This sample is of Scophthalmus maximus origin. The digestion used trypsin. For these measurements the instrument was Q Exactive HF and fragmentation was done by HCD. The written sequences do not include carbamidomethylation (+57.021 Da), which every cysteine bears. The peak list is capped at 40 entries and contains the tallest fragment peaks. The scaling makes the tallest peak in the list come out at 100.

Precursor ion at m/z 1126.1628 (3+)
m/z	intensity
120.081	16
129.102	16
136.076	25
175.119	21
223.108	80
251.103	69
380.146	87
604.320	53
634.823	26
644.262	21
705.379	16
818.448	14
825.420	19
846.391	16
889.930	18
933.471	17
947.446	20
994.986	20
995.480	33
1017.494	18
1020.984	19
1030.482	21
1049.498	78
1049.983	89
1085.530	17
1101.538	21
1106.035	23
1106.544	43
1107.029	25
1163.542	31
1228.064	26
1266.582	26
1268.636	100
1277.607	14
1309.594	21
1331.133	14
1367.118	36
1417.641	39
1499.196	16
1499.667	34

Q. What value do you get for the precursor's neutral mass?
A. The calculation (m/z − 1.00728) × 3 returns 3375.467 Da.

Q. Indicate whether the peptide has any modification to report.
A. Yes. To be listed: oxidation on M16.

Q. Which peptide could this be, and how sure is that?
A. SYEYTDYEDLGFDSYM(+15.99)IPTHDLTPGQFR
Probability correct: 0.99
Runners-up: -

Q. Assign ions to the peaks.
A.
175.119 → y1
604.320 → y5
705.379 → y6
818.448 → y7
933.471 → y8
1268.636 → y11
634.823 → y11²⁺
889.930 → y15²⁺
947.446 → y16²⁺
1020.984 → y17²⁺
1049.498 → y18²⁺
1106.035 → y19²⁺
1163.542 → y20²⁺
1228.064 → y21²⁺
1309.594 → y22²⁺
1367.118 → y23²⁺
1417.641 → y24²⁺
251.103 → b2
380.146 → b3
644.262 → b5
1017.494 → y18-CH4SO²⁺
1277.607 → y22-CH4SO²⁺
223.108 → a2
120.081 → Imm-F
136.076 → Imm-Y
1106.544 → y19²⁺ iso1

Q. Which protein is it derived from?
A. Cytochrome c oxidase subunit 2 (COII, C7S7A9), residues 107 to 134.